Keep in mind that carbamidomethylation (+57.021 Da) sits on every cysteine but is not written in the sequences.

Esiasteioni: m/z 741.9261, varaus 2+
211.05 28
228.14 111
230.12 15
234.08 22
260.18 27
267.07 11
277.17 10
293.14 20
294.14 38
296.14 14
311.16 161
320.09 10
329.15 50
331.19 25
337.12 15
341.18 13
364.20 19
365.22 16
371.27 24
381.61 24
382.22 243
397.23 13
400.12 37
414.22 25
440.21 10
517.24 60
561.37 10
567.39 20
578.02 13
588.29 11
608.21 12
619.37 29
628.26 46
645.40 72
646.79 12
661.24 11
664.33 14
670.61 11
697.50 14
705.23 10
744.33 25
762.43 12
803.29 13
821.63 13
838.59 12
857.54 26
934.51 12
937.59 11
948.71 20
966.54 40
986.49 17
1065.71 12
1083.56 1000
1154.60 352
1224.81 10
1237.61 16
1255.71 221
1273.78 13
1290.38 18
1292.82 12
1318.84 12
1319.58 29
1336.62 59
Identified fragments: 211.05 b2-17, 228.14 b2, 260.18 y2, 311.16 b3-18, 329.15 b3, 331.19 y3, 382.22 b4-18, 400.12 b4, 517.24 y4, 619.37 y11-18^2, 645.40 y5, 744.33 y6, 857.54 y7, 966.54 b9, 1083.56 y9, 1154.60 y10, 1255.71 y11, 1319.58 b12-17, 1336.62 b12
Assignment: NLTAPELVQWALK [99%]
PTMs: none
Formula: C69H111N17O19
Calculated monoisotopic mass: 1481.8242 Da
Intensity explained: 79%
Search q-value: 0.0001
Observed mass: 1481.838 Da

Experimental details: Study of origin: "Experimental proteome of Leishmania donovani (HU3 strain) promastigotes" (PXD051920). Sample origin: Leishmania donovani. The peptides come from proteins digested with trypsin. Instrument: LTQ Orbitrap Velos. MS2 resolution: low (0.5 m/z tolerance).